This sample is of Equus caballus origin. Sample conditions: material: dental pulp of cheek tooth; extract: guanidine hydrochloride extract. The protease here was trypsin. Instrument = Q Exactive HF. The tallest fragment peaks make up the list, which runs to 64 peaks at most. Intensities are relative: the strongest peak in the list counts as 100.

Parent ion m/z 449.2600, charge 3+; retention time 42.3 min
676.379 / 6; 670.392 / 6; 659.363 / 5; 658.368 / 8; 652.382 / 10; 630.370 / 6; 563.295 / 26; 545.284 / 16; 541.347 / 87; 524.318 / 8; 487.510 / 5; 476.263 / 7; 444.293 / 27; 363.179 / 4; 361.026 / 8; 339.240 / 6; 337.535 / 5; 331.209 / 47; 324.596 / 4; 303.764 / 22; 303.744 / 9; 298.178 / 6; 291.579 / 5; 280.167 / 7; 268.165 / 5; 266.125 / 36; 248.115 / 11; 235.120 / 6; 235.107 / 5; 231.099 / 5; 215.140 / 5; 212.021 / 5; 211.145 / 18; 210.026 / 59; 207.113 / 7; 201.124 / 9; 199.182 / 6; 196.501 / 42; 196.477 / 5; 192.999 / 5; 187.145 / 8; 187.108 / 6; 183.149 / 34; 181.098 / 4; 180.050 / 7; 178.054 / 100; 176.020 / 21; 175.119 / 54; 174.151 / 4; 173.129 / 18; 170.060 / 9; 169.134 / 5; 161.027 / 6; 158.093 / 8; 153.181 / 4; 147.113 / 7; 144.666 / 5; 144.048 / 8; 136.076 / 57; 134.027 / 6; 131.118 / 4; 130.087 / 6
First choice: GAHPLSIEPIGVR (confidence 0.99)
Formula: C60H100N18O17
Theoretical neutral mass: 1344.7514 Da
Explained intensity: 40%
Bonds covered: 9 of 12
Protein match: Ceruloplasmin (CP, F6PQ46)
Position in protein: 468-480
Organism: Equus caballus
Order not shown by the fragments: G1-H3, G11-V12
Identified fragments:
- 158.093: y1-17
- 175.119: y1
- 248.115: b3-18
- 266.125: b3
- 268.165: int. PIG
- 280.167: int. PLS-18
- 298.178: int. PLS
- 331.209: y3
- 363.179: b4
- 444.293: y4
- 476.263: b5
- 524.318: y5-17
- 541.347: y5
- 545.284: b6-18
- 563.295: b6
- 652.382: y6-18
- 658.368: b7-18
- 670.392: y6
- 676.379: b7